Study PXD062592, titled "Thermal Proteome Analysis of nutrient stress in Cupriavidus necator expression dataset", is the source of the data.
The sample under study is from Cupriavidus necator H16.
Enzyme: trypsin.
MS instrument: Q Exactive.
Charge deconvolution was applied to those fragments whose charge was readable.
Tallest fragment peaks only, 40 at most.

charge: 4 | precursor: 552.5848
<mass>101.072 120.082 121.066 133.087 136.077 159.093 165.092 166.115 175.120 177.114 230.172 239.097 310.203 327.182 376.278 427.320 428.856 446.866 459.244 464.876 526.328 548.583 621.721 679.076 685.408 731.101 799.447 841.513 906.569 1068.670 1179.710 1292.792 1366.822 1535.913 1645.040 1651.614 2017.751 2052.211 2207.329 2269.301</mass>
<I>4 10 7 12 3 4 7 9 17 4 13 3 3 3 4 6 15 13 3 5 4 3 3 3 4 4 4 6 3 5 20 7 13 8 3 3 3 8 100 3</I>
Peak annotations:
101.072,Imm-Q
166.115,y2++
175.120,y1+
230.172,whole tag
459.244,b2+
526.328,b7++
621.721,y16+++
685.408,b4+
799.447,y7-NH3+
841.513,b5+
1179.710,b8+
1292.792,b9+
1366.822,y12+
1535.913,b12+
2207.329,p+
ID: (tmt)-DNLLRPLQIVSGIVERR 0.99
Calculated mass: 2206.3113 Da
Precursor error: -0.5 ppm
Matched intensity: 61%
Backbone bonds with an ion: 10 of 16
Source protein: Beta sliding clamp (dnaN, Q0KFR7)
Species: Cupriavidus necator